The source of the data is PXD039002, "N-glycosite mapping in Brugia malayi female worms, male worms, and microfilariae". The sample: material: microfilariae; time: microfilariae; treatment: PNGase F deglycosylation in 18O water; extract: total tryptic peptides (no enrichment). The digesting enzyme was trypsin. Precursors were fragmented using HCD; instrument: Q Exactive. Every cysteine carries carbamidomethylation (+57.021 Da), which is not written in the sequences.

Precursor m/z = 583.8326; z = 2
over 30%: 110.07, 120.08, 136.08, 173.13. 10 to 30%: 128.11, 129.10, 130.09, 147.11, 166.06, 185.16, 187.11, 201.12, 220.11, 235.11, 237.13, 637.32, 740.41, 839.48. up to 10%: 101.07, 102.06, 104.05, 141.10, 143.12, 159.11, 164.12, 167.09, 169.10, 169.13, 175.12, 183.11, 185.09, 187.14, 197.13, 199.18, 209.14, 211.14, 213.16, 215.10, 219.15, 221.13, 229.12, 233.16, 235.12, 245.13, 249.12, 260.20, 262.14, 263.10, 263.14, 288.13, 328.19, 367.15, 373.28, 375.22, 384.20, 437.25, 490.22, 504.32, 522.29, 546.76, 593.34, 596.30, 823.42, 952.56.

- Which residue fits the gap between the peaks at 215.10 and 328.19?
  gap=113.09; residue=leucine or isoleucine (L/I); residue mass=113.08

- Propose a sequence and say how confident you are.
    VDIVFASFIR (high)

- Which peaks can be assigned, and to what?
  120.08 [imm. F] | 740.41 [y6] | 839.48 [y7] | 187.11 [a2] | 593.34 [y5] | 175.12 [y1] | 328.19 [b3] | 215.10 [b2] | 952.56 [y8]

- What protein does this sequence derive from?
  Pyruvate kinase (Bma-pyk-1, A0A0K0JAY7), residues 262 to 271.

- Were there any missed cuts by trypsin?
  Count: 0.